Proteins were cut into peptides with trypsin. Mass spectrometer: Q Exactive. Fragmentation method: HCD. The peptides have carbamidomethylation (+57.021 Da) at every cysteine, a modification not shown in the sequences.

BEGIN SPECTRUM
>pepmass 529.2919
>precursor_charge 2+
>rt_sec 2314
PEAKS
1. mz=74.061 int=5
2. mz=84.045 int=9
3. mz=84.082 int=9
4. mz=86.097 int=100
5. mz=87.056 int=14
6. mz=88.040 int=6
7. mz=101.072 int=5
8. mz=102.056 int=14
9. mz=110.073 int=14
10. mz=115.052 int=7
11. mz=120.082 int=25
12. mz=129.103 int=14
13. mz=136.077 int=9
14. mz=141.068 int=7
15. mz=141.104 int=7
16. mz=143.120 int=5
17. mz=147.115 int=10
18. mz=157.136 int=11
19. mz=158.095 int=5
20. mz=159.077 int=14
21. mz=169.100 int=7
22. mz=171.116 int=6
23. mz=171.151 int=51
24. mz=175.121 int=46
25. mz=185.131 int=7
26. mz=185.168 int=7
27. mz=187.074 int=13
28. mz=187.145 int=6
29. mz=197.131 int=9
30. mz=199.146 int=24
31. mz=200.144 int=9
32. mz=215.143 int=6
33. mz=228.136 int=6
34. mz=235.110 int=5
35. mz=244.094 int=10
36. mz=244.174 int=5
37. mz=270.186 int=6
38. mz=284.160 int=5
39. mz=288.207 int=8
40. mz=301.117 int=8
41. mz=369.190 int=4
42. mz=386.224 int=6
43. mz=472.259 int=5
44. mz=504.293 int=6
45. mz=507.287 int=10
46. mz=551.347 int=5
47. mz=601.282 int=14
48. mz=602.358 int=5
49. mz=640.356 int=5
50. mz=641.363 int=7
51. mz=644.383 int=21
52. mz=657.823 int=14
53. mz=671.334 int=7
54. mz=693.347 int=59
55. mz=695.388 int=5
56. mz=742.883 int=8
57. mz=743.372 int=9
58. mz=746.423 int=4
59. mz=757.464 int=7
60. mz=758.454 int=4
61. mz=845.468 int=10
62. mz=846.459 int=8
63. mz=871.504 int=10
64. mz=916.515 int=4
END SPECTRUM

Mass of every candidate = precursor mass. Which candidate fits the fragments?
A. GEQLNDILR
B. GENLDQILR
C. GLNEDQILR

Candidate B. Looking at matched b and y ions, we get 4 for A, 7 for B and 4 for C.

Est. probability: 98%
Fragment assignments:
| m/z | ion |
|---|---|
| 84.05 | imm. E-18 |
| 86.10 | imm. L/I |
| 87.06 | imm. N |
| 88.04 | imm. D |
| 101.07 | imm. Q |
| 102.06 | imm. E |
| 158.10 | y1-17 |
| 159.08 | a2 |
| 175.12 | y1 |
| 187.07 | b2 |
| 288.21 | y2 |
| 301.12 | b3 |
| 644.38 | y5 |
| 757.46 | y6 |
| 871.50 | y7 |